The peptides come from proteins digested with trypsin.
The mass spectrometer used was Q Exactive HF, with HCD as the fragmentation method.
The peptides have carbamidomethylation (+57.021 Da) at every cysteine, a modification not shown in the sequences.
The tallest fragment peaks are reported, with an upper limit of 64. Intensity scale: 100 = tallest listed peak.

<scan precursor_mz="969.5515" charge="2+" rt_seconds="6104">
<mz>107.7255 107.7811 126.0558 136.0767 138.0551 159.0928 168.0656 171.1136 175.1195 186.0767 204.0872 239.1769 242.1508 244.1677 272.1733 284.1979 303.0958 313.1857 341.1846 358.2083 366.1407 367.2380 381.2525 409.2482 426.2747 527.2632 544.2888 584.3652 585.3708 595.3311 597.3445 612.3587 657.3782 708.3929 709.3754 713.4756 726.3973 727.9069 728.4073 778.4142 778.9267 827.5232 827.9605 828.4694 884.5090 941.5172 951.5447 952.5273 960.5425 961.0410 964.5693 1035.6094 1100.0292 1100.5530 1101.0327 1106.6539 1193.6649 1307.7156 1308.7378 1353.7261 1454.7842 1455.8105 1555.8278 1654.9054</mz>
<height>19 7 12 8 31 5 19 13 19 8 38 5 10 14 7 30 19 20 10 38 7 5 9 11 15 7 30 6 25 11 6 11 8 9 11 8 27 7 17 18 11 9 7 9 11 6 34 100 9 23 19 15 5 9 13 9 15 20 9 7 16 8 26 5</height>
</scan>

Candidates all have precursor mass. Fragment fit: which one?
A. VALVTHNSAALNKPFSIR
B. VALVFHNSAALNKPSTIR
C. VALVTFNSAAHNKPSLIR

Option C.

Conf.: firm, 99%
Peak labels: y1 (175.1195); y5 (585.3708); y6 (713.4756); y7 (827.5232); y8 (964.5693); y9 (1035.6094); y10 (1106.6539); y11 (1193.6649); y11²⁺ (597.3445); y12 (1307.7156); y13 (1454.7842); y13²⁺ (727.9069); y14 (1555.8278); y14²⁺ (778.4142); y15 (1654.9054); y15²⁺ (827.9605); y16²⁺ (884.5090); b2 (171.1136); b3 (284.1979); b13 (1353.7261); b7-NH3 (728.4073); precursor-H2O²⁺ (960.5425); precursor-NH3²⁺ (961.0410); internal KPS (313.1857); internal KPSL (426.2747); y15²⁺ 13C (828.4694)